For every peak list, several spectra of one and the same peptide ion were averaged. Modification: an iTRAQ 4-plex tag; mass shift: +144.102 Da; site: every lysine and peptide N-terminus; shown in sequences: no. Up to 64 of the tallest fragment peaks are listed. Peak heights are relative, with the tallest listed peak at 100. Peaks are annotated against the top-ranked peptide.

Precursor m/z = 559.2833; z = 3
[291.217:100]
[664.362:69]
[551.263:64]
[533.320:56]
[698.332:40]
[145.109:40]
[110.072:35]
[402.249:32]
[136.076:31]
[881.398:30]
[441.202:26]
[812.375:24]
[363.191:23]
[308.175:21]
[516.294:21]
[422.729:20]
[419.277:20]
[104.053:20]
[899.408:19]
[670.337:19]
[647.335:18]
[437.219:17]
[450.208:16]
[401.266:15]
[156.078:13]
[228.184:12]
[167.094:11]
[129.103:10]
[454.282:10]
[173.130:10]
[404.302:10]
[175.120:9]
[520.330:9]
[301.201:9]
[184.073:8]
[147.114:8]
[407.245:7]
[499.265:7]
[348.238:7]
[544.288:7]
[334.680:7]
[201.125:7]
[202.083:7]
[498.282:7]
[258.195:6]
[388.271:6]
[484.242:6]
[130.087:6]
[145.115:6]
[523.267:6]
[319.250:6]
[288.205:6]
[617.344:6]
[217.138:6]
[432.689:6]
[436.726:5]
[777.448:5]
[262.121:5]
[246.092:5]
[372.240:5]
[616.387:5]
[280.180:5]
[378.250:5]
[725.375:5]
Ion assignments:
291.217: y1
419.277: y2
533.320: y3
664.362: y4
777.448: y5
308.175: b1
437.219: b2
551.263: b3
698.332: b4
812.375: b5
899.408: b6
401.266: y2-H2O
402.249: y2-NH3
516.294: y3-NH3
647.335: y4-NH3
881.398: b6-H2O
280.180: a1
523.267: a3
670.337: a4
173.130: internal SI-CO
184.073: internal NS-H2O
201.125: internal SI
202.083: internal NS
246.092: internal MN
262.121: internal NF
104.053: imm(M)
136.076: imm(Y)
145.109: tag ion
Interpretation: YENFNSIMNQK (secure, 99%)
Modified residues: only the fixed ones | Elemental formula: C68[13C]6H114N18[15N]2O22S | Backbone bonds with an ion: 10 of 10

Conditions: The sample was prepared from Plasmodium falciparum. The technique used to fragment the peptides was HCD.